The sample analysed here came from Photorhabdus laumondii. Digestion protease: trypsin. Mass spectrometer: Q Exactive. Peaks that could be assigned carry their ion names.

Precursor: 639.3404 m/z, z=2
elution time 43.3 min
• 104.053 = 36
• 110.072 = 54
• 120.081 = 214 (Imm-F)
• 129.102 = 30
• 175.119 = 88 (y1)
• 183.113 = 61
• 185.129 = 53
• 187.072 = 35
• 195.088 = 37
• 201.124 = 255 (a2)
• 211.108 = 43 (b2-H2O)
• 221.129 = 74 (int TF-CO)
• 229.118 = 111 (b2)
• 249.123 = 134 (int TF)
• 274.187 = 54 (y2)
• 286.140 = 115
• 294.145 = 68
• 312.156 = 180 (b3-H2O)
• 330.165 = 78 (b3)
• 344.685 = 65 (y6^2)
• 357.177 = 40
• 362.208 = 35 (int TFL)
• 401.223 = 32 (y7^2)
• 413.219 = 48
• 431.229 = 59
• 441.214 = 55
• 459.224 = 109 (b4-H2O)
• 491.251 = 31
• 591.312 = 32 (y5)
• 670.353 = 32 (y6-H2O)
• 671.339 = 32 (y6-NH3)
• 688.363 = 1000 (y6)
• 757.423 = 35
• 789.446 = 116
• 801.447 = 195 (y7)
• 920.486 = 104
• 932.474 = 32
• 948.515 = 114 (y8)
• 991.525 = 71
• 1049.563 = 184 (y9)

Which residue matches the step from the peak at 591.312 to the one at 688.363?
Gap of 97.051 observed, consistent with residue mass 97.053 for proline (P).

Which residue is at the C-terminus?
R, that is, arginine.

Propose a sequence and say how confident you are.
EVTFLPTSEVR - secure
Probably co-isolated: ADVAMTGEITLR, charge 2, m/z 638.83; its peaks: b2 (187.072), b3 (286.140), b4 (357.177), y7 (789.446), y8 (920.486), y9 (991.525)